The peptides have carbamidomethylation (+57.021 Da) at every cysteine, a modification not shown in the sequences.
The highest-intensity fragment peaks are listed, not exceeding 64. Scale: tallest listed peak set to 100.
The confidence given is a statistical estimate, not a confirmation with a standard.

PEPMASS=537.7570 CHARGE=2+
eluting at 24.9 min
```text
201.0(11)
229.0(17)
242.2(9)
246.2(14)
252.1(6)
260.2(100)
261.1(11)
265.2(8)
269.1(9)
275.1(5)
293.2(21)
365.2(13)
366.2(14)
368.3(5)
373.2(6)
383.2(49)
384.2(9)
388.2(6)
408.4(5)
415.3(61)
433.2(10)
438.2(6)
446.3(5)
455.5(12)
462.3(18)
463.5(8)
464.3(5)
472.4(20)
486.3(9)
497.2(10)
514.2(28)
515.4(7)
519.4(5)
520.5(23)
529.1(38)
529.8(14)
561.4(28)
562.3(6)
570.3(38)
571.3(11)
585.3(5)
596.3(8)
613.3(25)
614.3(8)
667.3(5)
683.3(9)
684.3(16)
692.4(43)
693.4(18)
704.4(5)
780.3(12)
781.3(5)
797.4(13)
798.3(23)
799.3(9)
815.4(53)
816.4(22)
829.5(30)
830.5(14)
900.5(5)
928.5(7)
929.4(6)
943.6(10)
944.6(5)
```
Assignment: MNHMVSDIK
Confidence in the match: 0.99
Modified residues: none
Formula: C44H75N13O14S2
Error: -0.3 ppm
Intensity explained: 72%
Bonds covered: 7 of 8
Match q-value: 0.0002
Order not fixed by the main ion series: S6-D7
Peak assignments:
y_2 +IK: 260.2
y_4 +SD: 462.3
y_5 +V: 561.4
y_6 +M: 692.4
y_7 +H: 829.5
y_7^2: 415.3
y_8 +N: 943.6
y_8^2: 472.4
b_2 +MN: 246.2
b_3 +H: 383.2
b_4 +M: 514.2
b_5 +V: 613.3
b_7 +SD: 815.4
b_8 +I: 928.5
y_2-H2O: 242.2
b_2-NH3: 229.0
b_3-H2O: 365.2
b_3-NH3: 366.2
b_4-NH3: 497.2
b_5-NH3: 596.3
b_6-NH3: 683.3
b_7-H2O: 797.4
b_7-NH3: 798.3
a_5: 585.3
a_8: 900.5
precursor-H2O^2: 529.1
b_3 iso1: 384.2
b_4 iso1: 515.4
y_5 iso1: 562.3
b_5 iso1: 614.3
y_6 iso1: 693.4
b_7-NH3 iso1: 799.3
b_7 iso1: 816.4
y_7 iso1: 830.5
y_8 iso1: 944.6

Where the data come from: Conditions of this sample: organism: enrichment culture (Acetobacterium wieringae and Comamonas sp.); material: cells; medium: H2/bicarbonate minimal medium; treatment: isoprene; time: 10 days. Protein digestion was performed with trypsin. Precursors were fragmented using HCD; instrument: Orbitrap Fusion Lumos. Expect fragment mass errors of up to 0.5 m/z.